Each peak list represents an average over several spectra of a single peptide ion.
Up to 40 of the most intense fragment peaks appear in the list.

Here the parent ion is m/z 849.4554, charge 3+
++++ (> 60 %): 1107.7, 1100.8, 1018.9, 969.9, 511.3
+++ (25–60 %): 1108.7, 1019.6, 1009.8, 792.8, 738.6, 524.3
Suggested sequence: EVLT[+79.9663]VLKSKDVFGELALLYNSK (35%); else EVLTVLKS[+79.9663]KDVFGELALLYNSK (25%)
Fragment annotation, assuming the first: y4 511.3, b5-H3PO4 524.3, b18-H3PO4^2+ 969.9, b18-H2O^2+ 1009.8, b18^2+ 1018.9, y10 1107.7, y10 13C 1108.7

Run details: organism=Plasmodium falciparum. The peptide ions were fragmented by CID. Fragment masses are of low resolution, good to about 0.5 m/z.